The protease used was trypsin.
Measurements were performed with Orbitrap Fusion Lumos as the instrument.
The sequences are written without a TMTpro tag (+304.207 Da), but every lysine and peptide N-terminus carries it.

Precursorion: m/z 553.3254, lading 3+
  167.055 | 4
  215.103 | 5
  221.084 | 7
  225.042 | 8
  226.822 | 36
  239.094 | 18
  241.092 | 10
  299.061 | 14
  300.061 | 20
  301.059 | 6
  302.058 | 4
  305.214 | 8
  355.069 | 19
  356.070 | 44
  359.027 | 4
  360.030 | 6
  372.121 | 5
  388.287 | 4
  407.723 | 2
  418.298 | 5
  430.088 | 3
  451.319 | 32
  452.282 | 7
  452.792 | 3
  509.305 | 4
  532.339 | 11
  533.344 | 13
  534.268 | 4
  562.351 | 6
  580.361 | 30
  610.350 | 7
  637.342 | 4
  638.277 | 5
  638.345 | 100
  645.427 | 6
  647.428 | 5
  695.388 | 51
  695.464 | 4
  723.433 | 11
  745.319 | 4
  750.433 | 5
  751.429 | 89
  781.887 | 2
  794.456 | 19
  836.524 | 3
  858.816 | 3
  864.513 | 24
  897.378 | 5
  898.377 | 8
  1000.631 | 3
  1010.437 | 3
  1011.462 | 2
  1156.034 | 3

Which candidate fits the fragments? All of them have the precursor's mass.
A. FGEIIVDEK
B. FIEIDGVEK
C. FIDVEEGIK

Candidate A. Matched fragment ions of the b and y series: 9 for A, 3 for B and 2 for C.

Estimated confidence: 0.99
Fragment ions:
451.319  y(1)
580.361  y(2)
695.388  y(3)
794.456  y(4)
452.282  b(1)
509.305  b(2)
638.345  b(3)
751.429  b(4)
864.513  b(5)
562.351  y(2)-H2O
610.350  a(3)
723.433  a(4)
836.524  a(5)
215.103  internal VD
305.214  tag ion